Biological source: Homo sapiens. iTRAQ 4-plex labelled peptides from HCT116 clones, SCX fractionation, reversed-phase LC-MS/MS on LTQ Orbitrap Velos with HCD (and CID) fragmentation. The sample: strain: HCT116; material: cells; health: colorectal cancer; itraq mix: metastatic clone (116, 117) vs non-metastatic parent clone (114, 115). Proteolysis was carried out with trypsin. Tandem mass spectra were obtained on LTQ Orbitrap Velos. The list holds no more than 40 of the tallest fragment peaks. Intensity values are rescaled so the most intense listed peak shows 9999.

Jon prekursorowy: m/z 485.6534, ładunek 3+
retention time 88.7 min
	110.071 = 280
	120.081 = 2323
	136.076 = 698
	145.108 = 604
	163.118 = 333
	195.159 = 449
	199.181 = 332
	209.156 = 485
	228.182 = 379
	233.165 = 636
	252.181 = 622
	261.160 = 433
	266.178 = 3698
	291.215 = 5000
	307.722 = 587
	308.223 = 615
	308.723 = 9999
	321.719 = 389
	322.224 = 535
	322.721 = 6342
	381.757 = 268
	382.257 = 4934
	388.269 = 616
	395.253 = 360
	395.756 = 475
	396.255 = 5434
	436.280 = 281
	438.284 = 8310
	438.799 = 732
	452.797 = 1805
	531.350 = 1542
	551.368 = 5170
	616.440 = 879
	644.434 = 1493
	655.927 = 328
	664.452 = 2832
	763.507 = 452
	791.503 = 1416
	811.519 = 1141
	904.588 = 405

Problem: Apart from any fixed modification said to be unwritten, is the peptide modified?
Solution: Yes - an iTRAQ 4-plex tag on the N-terminus, an iTRAQ 4-plex tag on K1 and an iTRAQ 4-plex tag on K8.

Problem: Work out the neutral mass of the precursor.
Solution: Evaluating 3 × (m/z − 1.00728) gives 1453.938 Da.

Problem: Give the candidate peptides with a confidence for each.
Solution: (itraq4)-K(itraq4)NIFLLFK(itraq4)
Conf.: 99%

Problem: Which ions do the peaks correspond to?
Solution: 120.08: imm. F; 145.11: whole tag; 209.16: b1²⁺; 233.17: int IF-CO; 261.16: int IF; 266.18: b2²⁺; 291.22: y1; 322.72: b3²⁺; 396.26: b4²⁺; 438.28: y2; 452.80: b5²⁺; 531.35: b2; 551.37: y3; 616.44: a3; 644.43: b3; 664.45: y4; 763.51: a4; 791.50: b4; 811.52: y5; 904.59: b5

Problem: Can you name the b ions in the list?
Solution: b1, b2, b3, b4 and b5.

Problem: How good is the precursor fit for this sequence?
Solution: Calculated m/z 485.6535 implies an error of -0.2 ppm.